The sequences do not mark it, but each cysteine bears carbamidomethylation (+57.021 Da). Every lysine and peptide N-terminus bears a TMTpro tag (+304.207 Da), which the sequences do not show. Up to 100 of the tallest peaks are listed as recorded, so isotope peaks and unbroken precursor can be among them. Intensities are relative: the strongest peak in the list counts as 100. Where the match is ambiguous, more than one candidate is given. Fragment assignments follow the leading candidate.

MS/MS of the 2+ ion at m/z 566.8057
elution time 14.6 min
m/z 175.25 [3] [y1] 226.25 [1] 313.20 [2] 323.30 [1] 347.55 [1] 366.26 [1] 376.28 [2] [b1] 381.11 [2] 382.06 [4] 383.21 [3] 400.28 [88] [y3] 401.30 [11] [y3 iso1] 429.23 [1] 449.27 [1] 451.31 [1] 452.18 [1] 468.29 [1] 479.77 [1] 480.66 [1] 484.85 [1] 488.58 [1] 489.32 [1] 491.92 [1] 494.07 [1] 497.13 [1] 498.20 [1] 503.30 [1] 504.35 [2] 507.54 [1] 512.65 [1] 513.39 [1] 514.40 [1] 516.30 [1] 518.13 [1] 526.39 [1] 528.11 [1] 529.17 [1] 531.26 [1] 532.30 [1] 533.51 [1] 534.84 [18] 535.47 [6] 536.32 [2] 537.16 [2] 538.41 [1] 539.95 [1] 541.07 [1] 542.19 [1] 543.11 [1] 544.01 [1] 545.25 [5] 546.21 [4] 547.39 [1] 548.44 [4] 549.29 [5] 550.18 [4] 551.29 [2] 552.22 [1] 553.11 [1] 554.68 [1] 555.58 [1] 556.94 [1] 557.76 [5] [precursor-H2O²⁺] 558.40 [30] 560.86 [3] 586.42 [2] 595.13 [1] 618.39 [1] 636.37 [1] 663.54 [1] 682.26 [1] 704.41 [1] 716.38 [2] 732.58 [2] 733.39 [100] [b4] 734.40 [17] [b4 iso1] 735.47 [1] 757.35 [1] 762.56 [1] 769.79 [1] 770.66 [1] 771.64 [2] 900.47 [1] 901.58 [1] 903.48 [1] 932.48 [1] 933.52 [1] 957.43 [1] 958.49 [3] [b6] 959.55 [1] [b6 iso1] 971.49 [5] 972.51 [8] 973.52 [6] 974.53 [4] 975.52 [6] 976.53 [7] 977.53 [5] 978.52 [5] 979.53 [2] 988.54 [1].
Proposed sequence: AQNDPQR 90%
Bond coverage: 3 of 6 | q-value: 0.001 | Order not fixed by the main ion series: Q2-D4, P5-Q6

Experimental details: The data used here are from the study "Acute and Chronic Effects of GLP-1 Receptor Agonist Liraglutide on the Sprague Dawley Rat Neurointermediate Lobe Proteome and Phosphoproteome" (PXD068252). Origin (species): Rattus norvegicus. Recorded for this sample: material: neurointermediate lobe of pituitary; strain: Sprague Dawley; fraction: 12. The peptides result from digestion with trypsin. Instrument: Orbitrap Fusion Lumos, CID. Low-resolution MS/MS; allow 0.5 m/z on fragment masses.